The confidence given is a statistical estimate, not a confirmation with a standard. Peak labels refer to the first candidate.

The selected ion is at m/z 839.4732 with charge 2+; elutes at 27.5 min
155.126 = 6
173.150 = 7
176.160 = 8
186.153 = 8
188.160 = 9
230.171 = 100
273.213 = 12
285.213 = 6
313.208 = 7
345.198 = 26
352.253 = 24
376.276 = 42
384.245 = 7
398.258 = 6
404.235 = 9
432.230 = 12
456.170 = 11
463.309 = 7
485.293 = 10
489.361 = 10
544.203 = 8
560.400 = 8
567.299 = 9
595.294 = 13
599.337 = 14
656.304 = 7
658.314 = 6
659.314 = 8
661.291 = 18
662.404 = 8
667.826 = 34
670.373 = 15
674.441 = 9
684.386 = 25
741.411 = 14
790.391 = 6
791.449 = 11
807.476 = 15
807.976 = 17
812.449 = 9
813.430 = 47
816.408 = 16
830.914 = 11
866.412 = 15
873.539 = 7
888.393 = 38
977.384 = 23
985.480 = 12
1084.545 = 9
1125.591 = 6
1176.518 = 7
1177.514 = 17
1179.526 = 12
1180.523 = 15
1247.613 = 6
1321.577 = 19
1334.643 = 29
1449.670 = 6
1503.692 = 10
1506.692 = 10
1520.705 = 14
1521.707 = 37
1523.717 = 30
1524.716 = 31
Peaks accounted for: 230.171 intact tag; 376.276 y(1); 384.245 b(2)-CH4SO; 485.293 b(3)-CH4SO; 489.361 y(2); 560.400 y(3); 599.337 b(4)-CH4SO; 670.373 b(5)-CH4SO; 674.441 y(4); 741.411 b(6)-CH4SO; 807.476 p-CH4SO 2+; 807.976 p-CH4SO 2+ 13C; 812.449 b(7)-CH4SO; 873.539 y(6); 1125.591 b(10)-CH4SO
Best candidate: (+229.16)-M(+15.99)ATNAAAQNAIK(+229.16)
Est. probability: 90%
PTMs: a TMT 6/10/11-plex tag on the N-terminus, oxidation on M1 and a TMT 6/10/11-plex tag on K12
Chemical formula: C65[13C]8H126N18[15N]2O22S
Calculated mass: 1676.9285 Da
Precursor mass error: +2.0 ppm
Bonds covered: 5 of 11
Protein match: Talin-1 (Tln1, P26039)
Position in protein: 899-910
Protein's organism: Mus musculus
Neutral mass: 1676.932 Da

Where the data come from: The sample is from Mus musculus. Gastrocnemius or tibialis anterior lysed in SDC, trypsin digested, TMT 10-plex labeled, high-pH fractionated into 12 fractions; nanoLC (EASY-nLC 1000, C18, 90 min gradient) on Q Exactive HF, HCD. Experimental condition: material: skeletal muscle. Digestion was done with trypsin. These spectra were measured on Q Exactive HF.